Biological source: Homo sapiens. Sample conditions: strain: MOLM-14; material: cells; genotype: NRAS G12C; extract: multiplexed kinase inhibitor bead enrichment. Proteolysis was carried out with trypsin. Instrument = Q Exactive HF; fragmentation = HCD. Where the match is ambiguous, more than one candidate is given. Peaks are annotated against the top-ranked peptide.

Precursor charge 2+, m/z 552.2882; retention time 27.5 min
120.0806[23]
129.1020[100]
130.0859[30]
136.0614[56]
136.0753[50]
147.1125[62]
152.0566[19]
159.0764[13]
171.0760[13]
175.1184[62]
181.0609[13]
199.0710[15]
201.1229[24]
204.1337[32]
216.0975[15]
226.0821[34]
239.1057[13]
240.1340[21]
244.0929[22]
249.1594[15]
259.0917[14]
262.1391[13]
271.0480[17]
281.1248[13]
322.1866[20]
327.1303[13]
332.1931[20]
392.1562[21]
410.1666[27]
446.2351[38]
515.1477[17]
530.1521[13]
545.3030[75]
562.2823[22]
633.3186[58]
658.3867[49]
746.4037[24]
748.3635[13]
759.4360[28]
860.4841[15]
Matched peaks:
175.1184 y1
545.3030 y4
658.3867 y5
759.4360 y6
860.4841 y7
244.0929 b2
226.0821 b2-H2O
327.1303 b3-H2O
216.0975 a2
Candidate sequences:
* QDTTLELQR (confidence 45%)
* QTDTLELQR (confidence 30%)
Observed mass: 1102.562 Da